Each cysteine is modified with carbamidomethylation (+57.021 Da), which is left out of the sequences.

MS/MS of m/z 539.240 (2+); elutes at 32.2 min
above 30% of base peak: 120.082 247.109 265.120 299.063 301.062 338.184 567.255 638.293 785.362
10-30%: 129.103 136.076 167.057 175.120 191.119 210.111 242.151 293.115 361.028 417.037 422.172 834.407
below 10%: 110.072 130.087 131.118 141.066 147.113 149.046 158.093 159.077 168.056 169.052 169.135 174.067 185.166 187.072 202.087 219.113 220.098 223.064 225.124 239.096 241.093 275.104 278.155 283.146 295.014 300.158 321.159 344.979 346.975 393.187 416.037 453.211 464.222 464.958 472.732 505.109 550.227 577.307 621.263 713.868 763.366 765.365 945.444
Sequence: EYFANDYR
P(correct): 99%
Matched intensity: 57%; Cleavages seen: 6 of 7; Taxon: Homo sapiens; Precursor neutral mass: 1076.465 Da
Marked peaks: 120.082 -> immonium F, 136.076 -> immonium Y, 158.093 -> y1-NH3, 175.120 -> y1, 191.119 -> int. FA-CO, 219.113 -> int. FA, 265.120 -> a2, 275.104 -> b2-H2O, 293.115 -> b2, 321.159 -> y2-NH3, 338.184 -> y2, 393.187 -> y6(2+), 422.172 -> b3-H2O, 453.211 -> y3, 550.227 -> y4-NH3, 567.255 -> y4, 621.263 -> y5-NH3, 638.293 -> y5, 785.362 -> y6

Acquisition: Species of origin: Homo sapiens. MS/MS fragmentation: HCD.